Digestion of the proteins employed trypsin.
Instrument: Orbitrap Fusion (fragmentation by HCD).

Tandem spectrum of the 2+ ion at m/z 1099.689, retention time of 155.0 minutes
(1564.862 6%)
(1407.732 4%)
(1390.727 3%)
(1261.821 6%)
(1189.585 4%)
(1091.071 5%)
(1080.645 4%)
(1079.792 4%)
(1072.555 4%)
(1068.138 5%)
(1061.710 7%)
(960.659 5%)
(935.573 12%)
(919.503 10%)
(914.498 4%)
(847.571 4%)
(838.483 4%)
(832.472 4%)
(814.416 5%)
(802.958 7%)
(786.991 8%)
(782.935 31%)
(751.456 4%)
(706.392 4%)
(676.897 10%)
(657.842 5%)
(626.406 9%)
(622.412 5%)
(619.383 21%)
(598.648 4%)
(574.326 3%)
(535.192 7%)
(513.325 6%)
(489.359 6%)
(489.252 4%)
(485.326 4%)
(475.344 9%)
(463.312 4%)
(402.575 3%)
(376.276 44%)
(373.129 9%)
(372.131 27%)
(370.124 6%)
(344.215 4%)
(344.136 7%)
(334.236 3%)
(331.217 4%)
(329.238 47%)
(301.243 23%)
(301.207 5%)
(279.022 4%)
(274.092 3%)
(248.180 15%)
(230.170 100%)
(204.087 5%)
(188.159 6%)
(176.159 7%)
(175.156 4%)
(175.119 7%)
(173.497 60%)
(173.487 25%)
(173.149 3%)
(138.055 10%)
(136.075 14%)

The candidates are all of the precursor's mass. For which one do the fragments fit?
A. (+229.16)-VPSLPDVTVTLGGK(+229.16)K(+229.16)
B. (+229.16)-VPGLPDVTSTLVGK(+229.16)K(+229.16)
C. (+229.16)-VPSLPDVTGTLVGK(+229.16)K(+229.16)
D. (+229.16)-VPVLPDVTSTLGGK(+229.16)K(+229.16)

Result: A, (+229.16)-VPSLPDVTVTLGGK(+229.16)K(+229.16).

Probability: 99%
Fragment matches: {"tag ion": 230.170, "a1": 301.243, "b1": 329.238, "y1": 376.276, "a3": 485.326, "b3": 513.325, "y8-H2O^2": 622.412, "b4": 626.406, "y11^2": 786.991, "b6": 838.483, "y4": 847.571, "y14^2": 935.573, "y5": 960.659, "y6": 1061.710, "y8": 1261.821}